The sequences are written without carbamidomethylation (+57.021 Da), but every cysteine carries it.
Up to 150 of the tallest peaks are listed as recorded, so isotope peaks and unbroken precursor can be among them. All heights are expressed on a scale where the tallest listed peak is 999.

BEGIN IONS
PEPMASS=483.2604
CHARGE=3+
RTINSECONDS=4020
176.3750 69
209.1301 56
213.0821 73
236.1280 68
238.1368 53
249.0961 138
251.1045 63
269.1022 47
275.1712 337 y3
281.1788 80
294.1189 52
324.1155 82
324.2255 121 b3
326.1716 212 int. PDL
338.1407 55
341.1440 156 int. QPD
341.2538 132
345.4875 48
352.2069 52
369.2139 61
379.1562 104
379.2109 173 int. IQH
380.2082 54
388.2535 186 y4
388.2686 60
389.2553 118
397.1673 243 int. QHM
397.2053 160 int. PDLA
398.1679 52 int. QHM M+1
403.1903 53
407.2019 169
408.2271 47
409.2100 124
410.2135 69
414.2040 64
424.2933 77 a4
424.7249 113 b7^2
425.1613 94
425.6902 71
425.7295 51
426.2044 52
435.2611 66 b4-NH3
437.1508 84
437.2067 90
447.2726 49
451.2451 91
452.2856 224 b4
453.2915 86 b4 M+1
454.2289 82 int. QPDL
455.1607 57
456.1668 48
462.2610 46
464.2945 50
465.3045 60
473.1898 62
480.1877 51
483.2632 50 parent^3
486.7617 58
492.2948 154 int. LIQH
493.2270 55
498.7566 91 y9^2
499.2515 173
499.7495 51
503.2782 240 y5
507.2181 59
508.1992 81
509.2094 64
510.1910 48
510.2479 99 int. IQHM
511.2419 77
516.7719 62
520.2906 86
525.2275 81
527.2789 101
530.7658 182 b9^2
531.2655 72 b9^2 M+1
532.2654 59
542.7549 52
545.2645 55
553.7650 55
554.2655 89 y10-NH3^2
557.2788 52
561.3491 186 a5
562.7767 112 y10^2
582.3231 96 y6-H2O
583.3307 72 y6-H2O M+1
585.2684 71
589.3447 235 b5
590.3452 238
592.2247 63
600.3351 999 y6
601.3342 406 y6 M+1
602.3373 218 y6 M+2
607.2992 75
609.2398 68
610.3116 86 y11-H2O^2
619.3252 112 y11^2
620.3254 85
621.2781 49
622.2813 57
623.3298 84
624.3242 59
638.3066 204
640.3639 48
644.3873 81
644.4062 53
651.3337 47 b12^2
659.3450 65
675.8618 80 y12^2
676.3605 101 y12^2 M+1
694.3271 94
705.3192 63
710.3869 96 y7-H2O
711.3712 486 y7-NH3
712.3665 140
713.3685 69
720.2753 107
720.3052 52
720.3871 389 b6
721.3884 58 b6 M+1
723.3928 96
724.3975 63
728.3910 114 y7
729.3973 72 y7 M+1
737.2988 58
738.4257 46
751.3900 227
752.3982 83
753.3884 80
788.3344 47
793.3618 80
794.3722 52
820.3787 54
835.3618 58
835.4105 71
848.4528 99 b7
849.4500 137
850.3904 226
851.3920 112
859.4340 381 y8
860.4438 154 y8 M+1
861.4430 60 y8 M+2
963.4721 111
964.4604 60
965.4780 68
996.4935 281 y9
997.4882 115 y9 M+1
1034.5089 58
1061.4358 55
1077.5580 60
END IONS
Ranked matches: {"PLIQHMQPDLAGK": "almost certain"}
PTMs: none; Molecular formula: C64H106N18O18S; Calculated mass: 1446.7653 Da; Precursor error: -4.1 ppm; Explained intensity: 51%

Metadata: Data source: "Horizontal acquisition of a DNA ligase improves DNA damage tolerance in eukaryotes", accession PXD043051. The sample was obtained from Adineta vaga. Sample conditions: material: whole animal soluble protein extract. The digestion used trypsin. Acquisition instrument: timsTOF Pro.